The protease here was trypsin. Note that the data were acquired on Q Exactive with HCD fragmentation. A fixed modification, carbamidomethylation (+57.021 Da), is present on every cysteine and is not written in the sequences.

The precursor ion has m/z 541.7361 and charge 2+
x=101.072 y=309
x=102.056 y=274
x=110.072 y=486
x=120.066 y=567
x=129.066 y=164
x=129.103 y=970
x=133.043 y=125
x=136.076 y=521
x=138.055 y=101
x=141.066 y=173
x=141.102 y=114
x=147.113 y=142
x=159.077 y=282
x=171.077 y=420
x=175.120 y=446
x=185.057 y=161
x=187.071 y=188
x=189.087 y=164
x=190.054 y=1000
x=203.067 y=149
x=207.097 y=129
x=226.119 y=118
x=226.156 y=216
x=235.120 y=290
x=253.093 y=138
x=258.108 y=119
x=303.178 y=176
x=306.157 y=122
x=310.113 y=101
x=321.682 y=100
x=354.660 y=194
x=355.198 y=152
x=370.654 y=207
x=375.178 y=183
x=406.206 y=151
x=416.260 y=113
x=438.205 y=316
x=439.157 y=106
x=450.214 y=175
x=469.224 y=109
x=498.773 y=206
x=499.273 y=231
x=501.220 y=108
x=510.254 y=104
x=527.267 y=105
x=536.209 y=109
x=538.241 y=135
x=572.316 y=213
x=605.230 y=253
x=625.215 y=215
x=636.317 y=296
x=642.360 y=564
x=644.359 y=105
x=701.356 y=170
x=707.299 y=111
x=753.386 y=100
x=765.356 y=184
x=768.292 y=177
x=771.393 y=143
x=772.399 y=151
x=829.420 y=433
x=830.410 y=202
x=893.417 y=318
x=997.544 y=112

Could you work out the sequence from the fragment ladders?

Precursor at m/z 541.7361 and 2+, hence neutral mass 1081.458 Da.

y-ion series, C-terminus onward, starting at 19.018 (water plus a proton):
y1 175.120: +156.102 = R
y2 303.178: +128.058 = Q
y3 450.214: +147.036 = M(+15.99)
y5 636.317: +186.103 = a gap (could be S + V, in either order)
y6 765.356: +129.039 = E
y7 893.417: +128.061 = Q
Gap between the last y ion and the whole peptide (MH+): 189.05 = M(+15.99) with the terminal +42.01

Reading, N- to C-terminus: (+42.01)-M(+15.99)QE<186.103>M(+15.99)QR (unresolved stretches are given as masses).

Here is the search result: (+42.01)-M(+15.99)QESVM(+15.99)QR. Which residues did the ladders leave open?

SV accounts for the 186.103 gap (calc. 186.100).
Its calculated mass is 1081.453 Da, and the precursor gives 1081.458.

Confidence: 99%
Fragment assignments: b1 at 190.054, y1 at 175.120, y7-CH4SO at 829.420, y7 at 893.417, y7-H2O 2+ at 438.205, Imm-Q at 101.072, y5 at 636.317, Imm-E at 102.056, y5-CH4SO at 572.316, y6 at 765.356, y2 at 303.178, y3 at 450.214, y6-CH4SO at 701.356